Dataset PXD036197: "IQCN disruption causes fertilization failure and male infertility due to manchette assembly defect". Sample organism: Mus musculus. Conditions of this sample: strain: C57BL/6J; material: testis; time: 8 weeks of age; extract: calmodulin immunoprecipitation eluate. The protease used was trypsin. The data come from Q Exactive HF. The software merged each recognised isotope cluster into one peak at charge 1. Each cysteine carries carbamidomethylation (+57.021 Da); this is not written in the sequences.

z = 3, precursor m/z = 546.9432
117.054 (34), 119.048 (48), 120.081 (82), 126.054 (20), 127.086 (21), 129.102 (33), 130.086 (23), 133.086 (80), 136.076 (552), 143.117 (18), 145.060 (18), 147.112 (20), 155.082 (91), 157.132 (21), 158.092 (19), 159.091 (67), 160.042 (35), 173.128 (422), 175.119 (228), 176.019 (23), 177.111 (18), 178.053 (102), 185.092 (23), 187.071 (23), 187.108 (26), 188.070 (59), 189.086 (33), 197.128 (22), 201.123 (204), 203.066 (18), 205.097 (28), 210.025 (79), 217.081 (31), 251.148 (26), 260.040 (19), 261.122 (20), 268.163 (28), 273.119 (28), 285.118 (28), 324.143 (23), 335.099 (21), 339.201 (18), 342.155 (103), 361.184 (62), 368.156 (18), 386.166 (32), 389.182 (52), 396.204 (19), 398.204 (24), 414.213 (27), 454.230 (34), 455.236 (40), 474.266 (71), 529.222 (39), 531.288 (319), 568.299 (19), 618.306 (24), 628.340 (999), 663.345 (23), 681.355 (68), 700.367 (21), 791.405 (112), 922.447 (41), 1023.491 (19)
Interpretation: TVLSGGTTMYPGIADR
Chance of being right: 0.50
Runners-up: TVLSGGTTMYPGLADR (0.50)
Matched peaks (best match): y6 (628.340), imm(Y) (136.076), a2 (173.128), y5 (531.288), y1 (175.119), b2 (201.123), y7 (791.405), internal PG (155.082), y4 (474.266), y3 (361.184), y8 (922.447), internal PGIAD (454.230), internal PGI (268.163), y2-NH3 (273.119), internal AD (187.071), internal PG-CO (127.086), internal YP (261.122), y9 (1023.491), y7²⁺ (396.204), y1-NH3 (158.092), internal SG (145.060), internal PGIA (339.201)